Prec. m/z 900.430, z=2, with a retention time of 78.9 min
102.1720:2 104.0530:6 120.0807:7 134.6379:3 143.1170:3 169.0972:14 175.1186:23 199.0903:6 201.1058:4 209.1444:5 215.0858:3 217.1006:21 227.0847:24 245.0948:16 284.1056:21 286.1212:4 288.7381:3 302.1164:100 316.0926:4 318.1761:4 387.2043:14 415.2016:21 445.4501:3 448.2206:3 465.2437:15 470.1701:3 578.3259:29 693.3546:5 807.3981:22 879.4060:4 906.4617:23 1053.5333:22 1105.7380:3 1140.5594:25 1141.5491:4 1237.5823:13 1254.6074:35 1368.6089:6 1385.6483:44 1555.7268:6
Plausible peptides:
#1 [+42.0106]-AMGIMNSFLNDIFER	0.85
#2 none of these	0.15
PTMs: acetylation on the N-terminus | Formula: C79H122N20O24S2 | Monoisotopic mass: 1798.8382 Da | Intensity explained: 72% | Observed mass: 1798.845 Da
Fragment ions: 104.0530 [immonium M] | 120.0807 [immonium F] | 175.1186 [y1] | 217.1006 [a2] | 227.0847 [b2-18] | 245.0948 [b2] | 284.1056 [b3-18] | 302.1164 [b3] | 387.2043 [a4] | 415.2016 [b4] | 906.4617 [y7] | 1053.5333 [y8] | 1140.5594 [y9] | 1237.5823 [y10-17] | 1254.6074 [y10] | 1385.6483 [y11]

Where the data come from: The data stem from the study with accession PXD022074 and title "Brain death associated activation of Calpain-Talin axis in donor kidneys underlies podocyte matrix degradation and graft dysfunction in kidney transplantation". The material is from Homo sapiens. Sample details: run type: fraction series; material: kidney cortex biopsy, pooled; fraction: gel slice 22. Digested with trypsin. Data acquired on Q Exactive HF.